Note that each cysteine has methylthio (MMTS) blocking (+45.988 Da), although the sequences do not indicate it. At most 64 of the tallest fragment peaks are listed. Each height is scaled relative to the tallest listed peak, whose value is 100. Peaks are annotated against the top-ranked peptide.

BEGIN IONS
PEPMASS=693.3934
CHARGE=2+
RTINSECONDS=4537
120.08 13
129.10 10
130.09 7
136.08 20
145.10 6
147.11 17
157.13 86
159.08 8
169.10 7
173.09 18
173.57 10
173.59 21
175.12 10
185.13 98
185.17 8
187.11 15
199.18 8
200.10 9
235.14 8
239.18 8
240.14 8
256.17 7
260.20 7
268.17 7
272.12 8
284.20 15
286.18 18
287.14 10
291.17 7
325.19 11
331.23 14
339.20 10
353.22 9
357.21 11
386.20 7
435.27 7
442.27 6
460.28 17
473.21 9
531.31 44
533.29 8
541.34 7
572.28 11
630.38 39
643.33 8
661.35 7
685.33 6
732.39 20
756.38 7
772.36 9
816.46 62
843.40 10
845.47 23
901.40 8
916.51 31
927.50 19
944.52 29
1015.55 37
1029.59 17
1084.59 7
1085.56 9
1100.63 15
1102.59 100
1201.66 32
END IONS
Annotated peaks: [(129.10, "y1-H2O+"), (130.09, "y1-NH3+"), (147.11, "y1+"), (157.13, "a2+"), (159.08, "internal-SA"), (169.10, "internal-VS-H2O"), (185.13, "b2+"), (187.11, "internal-VS"), (200.10, "internal-AQ"), (260.20, "y2+"), (272.12, "internal-AEA"), (284.20, "b3+"), (287.14, "internal-SAQ"), (331.23, "y3+"), (353.22, "b4-H2O+"), (460.28, "y4+"), (473.21, "internal-SAQW"), (531.31, "y5+"), (630.38, "y6+"), (816.46, "y7+"), (927.50, "y8-NH3+"), (944.52, "y8+"), (1015.55, "y9+"), (1084.59, "y10-H2O+"), (1085.56, "y10-NH3+"), (1102.59, "y10+"), (1201.66, "y11+")]
Candidate: ALVSAQWVAEALK [0.99]
Modifications: none | Elemental formula: C64H104N16O18 | Monoisotopic mass: 1384.7715 Da | Precursor mass error: +0.6 ppm | Explained intensity: 64%

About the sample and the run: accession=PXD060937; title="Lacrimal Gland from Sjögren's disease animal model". The sample under study is from Mus musculus. Sample conditions: material: lacrimal gland; strain: NOR/LtJ (NOD-derived); health: Sjögren's disease model (dry eye); time: 38 weeks of age; extract: urea lysate, S-Trap tryptic digest. Cleavage enzyme: trypsin. Fragment spectra were generated by HCD and measured on Orbitrap Fusion ETD.